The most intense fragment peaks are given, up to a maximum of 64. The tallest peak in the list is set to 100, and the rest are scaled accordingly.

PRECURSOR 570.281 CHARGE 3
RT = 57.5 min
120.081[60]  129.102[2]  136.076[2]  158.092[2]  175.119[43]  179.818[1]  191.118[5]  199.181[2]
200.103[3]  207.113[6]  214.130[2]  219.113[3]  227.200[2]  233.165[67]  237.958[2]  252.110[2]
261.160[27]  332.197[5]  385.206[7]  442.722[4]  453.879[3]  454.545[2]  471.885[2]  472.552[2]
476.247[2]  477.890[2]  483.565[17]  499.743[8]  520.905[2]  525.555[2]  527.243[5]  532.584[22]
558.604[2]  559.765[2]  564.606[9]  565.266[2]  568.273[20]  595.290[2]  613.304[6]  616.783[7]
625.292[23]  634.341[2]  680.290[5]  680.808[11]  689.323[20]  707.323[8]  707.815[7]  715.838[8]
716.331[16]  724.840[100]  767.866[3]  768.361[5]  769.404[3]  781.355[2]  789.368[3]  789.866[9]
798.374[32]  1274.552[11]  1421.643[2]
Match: LFAQNHNDRHSVDR
Chance of being right: 0.99
PTMs: none | Molecular formula: C71H109N27O23 | Theoretical neutral mass: 1707.8190 Da | Cleavages seen: 11 of 13 | Order not fixed by the main ion series: S11-D13
Annotated peaks: 175.119 y1 | 476.247 y4 | 613.304 y5 | 769.404 y6 | 385.206 y6 2+ | 442.722 y7 2+ | 499.743 y8 2+ | 568.273 y9 2+ | 625.292 y10 2+ | 689.323 y11 2+ | 724.840 y12 2+ | 483.565 y12 3+ | 798.374 y13 2+ | 532.584 y13 3+ | 261.160 b2 | 332.197 b3 | 767.866 b13 2+ | 158.092 y1-NH3 | 595.290 y5-H2O | 616.783 y10-NH3 2+ | 680.808 y11-NH3 2+ | 715.838 y12-H2O 2+ | 716.331 y12-NH3 2+ | 789.368 y13-H2O 2+ | 789.866 y13-NH3 2+ | 233.165 a2 | 564.606 precursor-NH3 3+ | 191.118 internal-FA-CO | 200.103 internal-AQ | 219.113 internal-FA | 252.110 internal-NH | 120.081 imm F | 768.361 b13 2+ isotope

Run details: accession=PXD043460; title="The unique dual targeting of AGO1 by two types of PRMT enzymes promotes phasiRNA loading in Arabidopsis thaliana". Sample from Arabidopsis thaliana. Recorded for this sample: extract: in-gel trypsin digest. For digestion, trypsin was used. Which instrument? Q Exactive.